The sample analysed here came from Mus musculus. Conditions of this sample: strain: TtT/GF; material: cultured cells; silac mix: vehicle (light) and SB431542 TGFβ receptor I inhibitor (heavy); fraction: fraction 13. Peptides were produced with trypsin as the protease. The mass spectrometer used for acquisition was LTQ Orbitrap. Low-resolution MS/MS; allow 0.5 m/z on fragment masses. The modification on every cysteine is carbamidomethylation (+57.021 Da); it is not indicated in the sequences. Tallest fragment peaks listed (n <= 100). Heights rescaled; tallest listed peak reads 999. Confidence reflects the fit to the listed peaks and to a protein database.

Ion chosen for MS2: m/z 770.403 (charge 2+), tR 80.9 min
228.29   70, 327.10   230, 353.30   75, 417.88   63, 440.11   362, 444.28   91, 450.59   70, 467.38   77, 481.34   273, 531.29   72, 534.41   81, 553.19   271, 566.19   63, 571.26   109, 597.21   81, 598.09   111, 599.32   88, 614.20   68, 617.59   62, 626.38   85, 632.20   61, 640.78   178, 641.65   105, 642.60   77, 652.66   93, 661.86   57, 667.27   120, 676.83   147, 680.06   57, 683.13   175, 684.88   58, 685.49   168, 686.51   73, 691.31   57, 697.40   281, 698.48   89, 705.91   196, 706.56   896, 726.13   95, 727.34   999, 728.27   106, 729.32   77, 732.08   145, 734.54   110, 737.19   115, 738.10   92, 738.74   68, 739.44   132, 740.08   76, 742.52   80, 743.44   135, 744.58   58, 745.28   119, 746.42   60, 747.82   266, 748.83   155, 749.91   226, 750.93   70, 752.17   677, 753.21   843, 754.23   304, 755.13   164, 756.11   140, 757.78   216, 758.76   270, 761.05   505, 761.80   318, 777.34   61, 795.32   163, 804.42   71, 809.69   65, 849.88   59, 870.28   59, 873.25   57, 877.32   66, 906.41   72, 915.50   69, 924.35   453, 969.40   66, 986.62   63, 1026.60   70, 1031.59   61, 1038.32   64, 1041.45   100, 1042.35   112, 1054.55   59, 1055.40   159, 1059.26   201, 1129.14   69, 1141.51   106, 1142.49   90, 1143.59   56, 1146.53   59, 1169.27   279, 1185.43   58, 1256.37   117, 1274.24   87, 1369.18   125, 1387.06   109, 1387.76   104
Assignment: GISLNMEQWSQLK[Label:13C(6)], 0.99
Formula: C61[13C]6H108N18O21S
Theoretical neutral mass: 1538.7858 Da
Bond coverage: 8 of 12
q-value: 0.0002
Protein match: Activated RNA polymerase II transcriptional coactivator p15 (Sub1, P11031)
Stretches of unproven order: G1-I2, S3-L4, Q11-K13
Fragment ions:
| m/z | ion |
|---|---|
| 727.34 | b7-H2O |
| 761.05 | precursor-H2O++ |
| 924.35 | y7 |
| 1169.27 | y9 |
| 481.34 | y4 |
| 1059.26 | b9 |
| 685.49 | y11++ |
| 795.32 | y6 |
| 1055.40 | y8 |
| 667.27 | y5 |
| 745.28 | b7 |
| 1256.37 | b11-H2O |
| 1042.35 | b9-NH3 |
| 598.09 | b6-H2O |
| 728.27 | b7-H2O 13C |
| 1041.45 | b9-H2O |
| 353.30 | b4-H2O |
| 906.41 | y7-H2O |
| 1038.32 | y8-NH3 |
| 777.34 | y6-H2O |
| 746.42 | b7 13C |
| 1146.53 | b10 |
| 873.25 | b8 |